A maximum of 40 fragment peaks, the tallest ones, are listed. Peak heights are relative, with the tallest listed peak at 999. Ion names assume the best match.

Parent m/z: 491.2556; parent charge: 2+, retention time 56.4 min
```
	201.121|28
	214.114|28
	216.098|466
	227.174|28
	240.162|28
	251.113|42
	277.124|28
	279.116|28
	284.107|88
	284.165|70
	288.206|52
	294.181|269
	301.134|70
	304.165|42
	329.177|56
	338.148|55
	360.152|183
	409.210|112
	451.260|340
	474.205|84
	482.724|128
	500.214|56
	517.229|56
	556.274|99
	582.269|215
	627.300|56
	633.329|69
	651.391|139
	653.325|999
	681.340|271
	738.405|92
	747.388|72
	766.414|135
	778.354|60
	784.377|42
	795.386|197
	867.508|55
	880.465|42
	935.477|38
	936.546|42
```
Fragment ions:
653.325: y5
216.098: b2
294.181: y2
766.414: y6
409.210: y3
556.274: y4
329.177: b3
880.465: y7
Possible peptides:
#1 TNIPFDFK (high, 99%)
Modified residues: none; Chemical formula: C47H68N10O13; Error: -0.1 ppm; Matched intensity: 44%; Backbone bonds with an ion: 6 of 7; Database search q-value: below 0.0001; Source protein: glutathione transferase (gstt1a, A0A060WR63); Stretches of unproven order: F7-K8

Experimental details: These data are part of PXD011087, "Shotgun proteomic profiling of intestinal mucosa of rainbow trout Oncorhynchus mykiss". Organism(s): Oncorhynchus mykiss. The protease here was trypsin. Recorded on TripleTOF 5600.